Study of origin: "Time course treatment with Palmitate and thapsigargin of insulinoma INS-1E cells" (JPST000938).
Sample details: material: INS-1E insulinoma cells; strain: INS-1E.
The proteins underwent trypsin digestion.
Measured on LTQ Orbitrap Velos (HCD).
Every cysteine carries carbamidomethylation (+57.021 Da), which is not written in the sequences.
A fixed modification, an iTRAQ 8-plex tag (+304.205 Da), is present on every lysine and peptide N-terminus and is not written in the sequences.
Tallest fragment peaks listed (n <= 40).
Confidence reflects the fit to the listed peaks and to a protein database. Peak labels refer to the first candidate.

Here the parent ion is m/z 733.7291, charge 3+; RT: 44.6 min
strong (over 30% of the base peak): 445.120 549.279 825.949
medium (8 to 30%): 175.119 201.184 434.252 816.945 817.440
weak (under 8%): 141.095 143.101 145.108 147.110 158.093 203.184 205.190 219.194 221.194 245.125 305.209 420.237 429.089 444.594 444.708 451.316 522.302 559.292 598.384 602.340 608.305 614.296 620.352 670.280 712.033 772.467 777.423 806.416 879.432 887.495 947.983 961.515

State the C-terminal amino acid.
Arginine, i.e. R.

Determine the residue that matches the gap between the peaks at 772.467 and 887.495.
The distance between the peaks is 115.028, which fits the residue mass of aspartate (D), 115.027.

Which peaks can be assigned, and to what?
175.119 = y1 +R, 772.467 = y8, 887.495 = y9 +D, 522.302 = y10++ +R, 777.423 = y16++, 825.949 = y17++ +P, 434.252 = b1 +E, 549.279 = b2 +D, 806.416 = b13++, 158.093 = y1-NH3, 245.125 = y2-NH3, 816.945 = y17-H2O++, 817.440 = y17-NH3++, 305.209 = tag ion

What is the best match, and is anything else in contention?
EDPPAVAGDRDALLAAASR (0.99)

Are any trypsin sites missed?
No cut occurred after R10, so the count is 1.